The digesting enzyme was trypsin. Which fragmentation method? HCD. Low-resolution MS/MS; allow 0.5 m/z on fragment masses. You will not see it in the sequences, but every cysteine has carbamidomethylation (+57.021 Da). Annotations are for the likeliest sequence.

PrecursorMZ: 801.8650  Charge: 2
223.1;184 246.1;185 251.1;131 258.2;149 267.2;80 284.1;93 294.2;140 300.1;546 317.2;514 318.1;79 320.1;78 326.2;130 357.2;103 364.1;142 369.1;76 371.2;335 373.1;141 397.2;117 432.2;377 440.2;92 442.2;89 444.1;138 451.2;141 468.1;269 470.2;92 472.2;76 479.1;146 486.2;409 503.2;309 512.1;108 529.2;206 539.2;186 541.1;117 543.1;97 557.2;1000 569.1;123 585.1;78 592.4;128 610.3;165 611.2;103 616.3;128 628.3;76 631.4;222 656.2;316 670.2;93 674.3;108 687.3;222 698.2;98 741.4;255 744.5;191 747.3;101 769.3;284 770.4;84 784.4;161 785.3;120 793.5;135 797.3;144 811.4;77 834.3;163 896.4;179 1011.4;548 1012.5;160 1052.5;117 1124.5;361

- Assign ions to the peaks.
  {"y4": 569.1, "y5": 698.2, "y6": 797.3, "y7": 896.4, "y8": 1011.4, "y9": 1124.5, "y10++": 631.4, "y12++": 744.5, "b4": 479.1, "b5": 592.4, "y2-H2O": 317.2, "a4": 451.2, "y8 isotope": 1012.5}

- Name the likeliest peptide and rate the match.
    DPEHIDVVEAYCR, probability 99%

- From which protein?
  Aconitate hydratase A (citB, P09339), residues 340 to 352.

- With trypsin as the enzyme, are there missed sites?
  There are none.

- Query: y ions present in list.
  y4, y5, y6, y7, y8, y9, y10 and y12.